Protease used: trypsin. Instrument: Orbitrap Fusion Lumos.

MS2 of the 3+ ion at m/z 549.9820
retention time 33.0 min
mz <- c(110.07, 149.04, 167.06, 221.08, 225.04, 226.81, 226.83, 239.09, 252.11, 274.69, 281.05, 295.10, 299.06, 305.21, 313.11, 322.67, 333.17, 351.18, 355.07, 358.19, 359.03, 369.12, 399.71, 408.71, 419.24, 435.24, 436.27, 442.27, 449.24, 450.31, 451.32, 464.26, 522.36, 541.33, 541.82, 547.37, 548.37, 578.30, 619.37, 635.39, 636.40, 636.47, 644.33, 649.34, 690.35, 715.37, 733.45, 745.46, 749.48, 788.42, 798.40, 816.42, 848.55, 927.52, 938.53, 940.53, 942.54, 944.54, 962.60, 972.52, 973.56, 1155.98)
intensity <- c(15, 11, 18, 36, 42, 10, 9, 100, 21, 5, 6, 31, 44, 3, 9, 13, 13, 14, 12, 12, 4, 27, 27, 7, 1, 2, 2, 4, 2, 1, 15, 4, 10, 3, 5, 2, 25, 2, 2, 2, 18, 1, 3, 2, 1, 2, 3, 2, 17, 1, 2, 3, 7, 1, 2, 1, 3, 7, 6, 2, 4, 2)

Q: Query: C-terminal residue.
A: It is lysine (K).

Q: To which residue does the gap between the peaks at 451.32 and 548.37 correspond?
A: Delta = 97.05; match: proline (P) (residue mass 97.05).

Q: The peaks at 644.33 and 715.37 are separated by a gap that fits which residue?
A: The observed gap, 71.04, agrees with the residue mass of alanine (A), 71.04.

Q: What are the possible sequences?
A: [+304.2071]-HSDATVGQPK[+304.2071]
Confidence in the match: very high

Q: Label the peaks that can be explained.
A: imm H at 110.07, y2 2+ at 274.69, tag ion at 305.21, b3 2+ at 322.67, b4 2+ at 358.19, b5-H2O 2+ at 399.71, b5 2+ at 408.71, b1 at 442.27, b6-H2O 2+ at 449.24, y1 at 451.32, y2 at 548.37, b3 at 644.33, b4 at 715.37, y4 at 733.45, a5 at 788.42, b5-H2O at 798.40, b5 at 816.42

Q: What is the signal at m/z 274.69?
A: m/z 274.69, ion y2 2+, the last 2 residues (PK), charge 2+.

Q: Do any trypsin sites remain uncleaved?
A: No site was missed.